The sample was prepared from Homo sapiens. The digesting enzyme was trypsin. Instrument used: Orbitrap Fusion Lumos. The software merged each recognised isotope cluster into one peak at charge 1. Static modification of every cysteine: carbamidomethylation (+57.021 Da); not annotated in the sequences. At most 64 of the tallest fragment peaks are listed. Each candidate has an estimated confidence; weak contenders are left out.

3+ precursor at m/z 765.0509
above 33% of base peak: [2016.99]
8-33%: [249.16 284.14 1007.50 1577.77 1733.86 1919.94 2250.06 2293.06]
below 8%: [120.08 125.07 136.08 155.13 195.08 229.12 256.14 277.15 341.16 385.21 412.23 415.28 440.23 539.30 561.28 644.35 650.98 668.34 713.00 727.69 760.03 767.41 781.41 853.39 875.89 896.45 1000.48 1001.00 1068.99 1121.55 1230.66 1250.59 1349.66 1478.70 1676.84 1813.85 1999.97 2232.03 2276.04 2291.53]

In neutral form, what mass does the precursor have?
Taking the proton mass 1.00728 off the m/z and then multiplying by 3 gives 2292.131 Da.

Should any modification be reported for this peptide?
Yes, list a heavy SILAC label on K19.

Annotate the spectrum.
155.13 → y1
415.28 → y3
644.35 → y5
781.41 → y6
1007.50 → y8
1121.55 → y9
561.28 → y9++
1250.59 → y10
1349.66 → y11
1478.70 → y12
1577.77 → y13
1676.84 → y14
1733.86 → y15
1919.94 → y16
2016.99 → y17
277.15 → b2
1999.97 → y17-NH3
1000.48 → y17-NH3++
249.16 → a2
229.12 → internal VE
256.14 → internal PW-CO
284.14 → internal PW
341.16 → internal PWG
385.21 → internal GVVE
440.23 → internal PWGV
539.30 → internal PWGVV
668.34 → internal PWGVVE
120.08 → Imm-F
136.08 → Imm-Y

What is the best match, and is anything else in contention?
LYPWGVVEVENPEHNDFLK(+8) - 0.99

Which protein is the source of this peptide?
Septin-2 (SEPTIN2, Q15019), residues 257 to 275.

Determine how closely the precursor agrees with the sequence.
Error +0.1 ppm vs. calculated m/z 765.0508.

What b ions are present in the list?
b2.

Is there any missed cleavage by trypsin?
None.